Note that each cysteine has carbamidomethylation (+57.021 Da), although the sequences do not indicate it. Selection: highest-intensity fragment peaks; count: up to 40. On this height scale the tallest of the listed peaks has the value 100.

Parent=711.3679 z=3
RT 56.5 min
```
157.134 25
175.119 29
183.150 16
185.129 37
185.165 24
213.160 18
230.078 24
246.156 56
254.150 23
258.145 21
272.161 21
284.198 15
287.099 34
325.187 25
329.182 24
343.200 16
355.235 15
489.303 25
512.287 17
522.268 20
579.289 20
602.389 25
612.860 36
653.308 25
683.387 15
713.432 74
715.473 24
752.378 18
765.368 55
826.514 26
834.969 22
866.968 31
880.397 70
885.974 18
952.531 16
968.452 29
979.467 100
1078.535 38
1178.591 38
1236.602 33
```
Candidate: DNGIGM(+15.99)SRDEVVQLIGTIAK (90%)
PTMs: oxidation on M6 | Formula: C89H154N26O32S | Calculated mass: 2131.0943 Da | Taxon: Frankia alni
What each peak is: 230.08: b2, 287.10: b3, 489.30: y5, 602.39: y6, 715.47: y7, 834.97: y16-CH4SO++, 866.97: y16++

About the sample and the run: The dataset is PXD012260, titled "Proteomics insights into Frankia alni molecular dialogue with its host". organism=Frankia alni ACN14a. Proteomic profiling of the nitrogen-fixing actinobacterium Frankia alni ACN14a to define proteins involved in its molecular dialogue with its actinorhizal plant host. Recorded for this sample: strain: ACN14a. Digestion protease: trypsin. The mass spectrometer used for acquisition was Q Exactive.